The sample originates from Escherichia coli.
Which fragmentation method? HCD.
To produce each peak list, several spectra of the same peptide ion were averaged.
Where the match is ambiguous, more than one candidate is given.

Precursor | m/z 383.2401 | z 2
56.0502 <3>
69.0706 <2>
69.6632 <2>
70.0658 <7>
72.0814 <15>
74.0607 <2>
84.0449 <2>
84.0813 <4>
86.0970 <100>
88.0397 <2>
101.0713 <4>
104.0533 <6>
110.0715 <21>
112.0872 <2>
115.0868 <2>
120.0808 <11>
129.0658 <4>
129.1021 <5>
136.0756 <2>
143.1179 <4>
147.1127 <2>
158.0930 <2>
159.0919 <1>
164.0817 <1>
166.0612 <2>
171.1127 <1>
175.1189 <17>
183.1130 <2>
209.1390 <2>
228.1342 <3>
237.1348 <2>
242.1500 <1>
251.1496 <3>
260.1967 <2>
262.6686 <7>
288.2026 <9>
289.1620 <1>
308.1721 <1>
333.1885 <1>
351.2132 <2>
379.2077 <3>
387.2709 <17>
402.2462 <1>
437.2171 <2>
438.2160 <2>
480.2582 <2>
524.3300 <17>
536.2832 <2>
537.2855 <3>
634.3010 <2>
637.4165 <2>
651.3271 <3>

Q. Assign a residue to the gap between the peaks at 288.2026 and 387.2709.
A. Between the peaks lies a gap of 99.0683, matching valine (V), for which the residue mass is 99.0684.

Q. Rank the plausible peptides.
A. AGLHVLR
Estimated confidence: 98%

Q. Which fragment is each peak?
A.
175.12 y1
288.20 y2
387.27 y3
524.33 y4
262.67 y4++
637.42 y5
129.07 b2
242.15 b3
379.21 b4
158.09 y1-NH3
101.07 a2
351.21 a4
143.12 int GL-CO
171.11 int GL
209.14 int HV-CO
237.13 int HV
251.15 int LH
308.17 int GLH
72.08 imm V
86.10 imm L/I
110.07 imm H
112.09 imm R-NH3

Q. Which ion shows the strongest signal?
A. That's imm L/I at m/z 86.0970, in other words the immonium ion of leucine or isoleucine.

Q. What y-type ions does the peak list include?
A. y1, y2, y3, y4 and y5.

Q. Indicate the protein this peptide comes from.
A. Chaperone protein HscA (hscA, P0A6Z1), residues 175 to 181.